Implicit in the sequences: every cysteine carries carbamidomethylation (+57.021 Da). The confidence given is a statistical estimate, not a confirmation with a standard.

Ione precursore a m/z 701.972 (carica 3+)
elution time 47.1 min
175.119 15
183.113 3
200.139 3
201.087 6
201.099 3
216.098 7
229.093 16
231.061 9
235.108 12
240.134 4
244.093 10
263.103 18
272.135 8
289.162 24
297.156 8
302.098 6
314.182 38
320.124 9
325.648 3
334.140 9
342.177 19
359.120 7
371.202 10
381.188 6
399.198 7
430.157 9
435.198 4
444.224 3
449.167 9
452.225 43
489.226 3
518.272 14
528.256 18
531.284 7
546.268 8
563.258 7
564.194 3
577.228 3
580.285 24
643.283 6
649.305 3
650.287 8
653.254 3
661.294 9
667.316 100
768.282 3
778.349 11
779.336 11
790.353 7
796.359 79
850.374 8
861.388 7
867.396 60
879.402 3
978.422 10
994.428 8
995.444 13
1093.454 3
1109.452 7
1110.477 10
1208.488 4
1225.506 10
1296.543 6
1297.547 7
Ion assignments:
667.316  y5
796.359  y6
867.396  y7
452.225  y3
314.182  a5
289.162  y2
580.285  y4
342.177  b5
263.103  internal-FD
528.256  b7-H2O
229.093  b4
175.119  y1
518.272  a7
235.108  internal-FD-CO
779.336  y6-NH3
778.349  y6-H2O
244.093  internal-DQ
1110.477  y9
1225.506  y10
371.202  a6
978.422  y8-NH3
231.061  internal-DD
449.167  internal-DFAD
334.140  internal-DFA
661.294  b8
320.124  internal-GFD
430.157  internal-ADDQ
994.428  b11
650.287  y5-NH3
546.268  b7
272.135  y2-NH3
850.374  y7-NH3
861.388  b10-H2O
399.198  b6
790.353  b9-H2O
359.120  internal-DDQ
1109.452  b12
563.258  y4-NH3
1297.547  y11 isotope
216.098  internal-SQ
1296.543  y11
201.087  internal-AE
381.188  b6-H2O
643.283  b8-H2O
302.098  internal-ADD
435.198  y3-NH3
1208.488  y10-NH3
489.226  y8-H2O++
879.402  b10
201.099  a4
325.648  y5-NH3++
1093.454  y9-NH3
649.305  y5-H2O
Match: GGGGLGFDFADDQAESQYNR, almost certain, 99%
Formula: C89H126N26O34; Monoisotopic mass: 2102.8930 Da; Bond coverage: 16 of 19; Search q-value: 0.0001; Protein's organism: Synechocystis sp.; Measured neutral mass: 2102.894 Da

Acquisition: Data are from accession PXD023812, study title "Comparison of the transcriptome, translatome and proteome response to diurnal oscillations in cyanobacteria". Species of origin: Synechocystis sp. PCC 6803 substr. GT-I. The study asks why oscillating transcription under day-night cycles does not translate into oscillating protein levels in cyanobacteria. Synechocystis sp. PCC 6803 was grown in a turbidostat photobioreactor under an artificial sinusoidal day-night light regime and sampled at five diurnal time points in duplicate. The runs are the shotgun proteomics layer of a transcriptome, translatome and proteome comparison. Recorded for this sample: strain: PCC 6803 substrain GT-I; material: cells; medium: BG-11; setting: turbidostat photobioreactor, artificial day-night light regime, 7% CO2. The protein sample was treated with trypsin for digestion. Instrument: Q Exactive HF (fragmentation by HCD).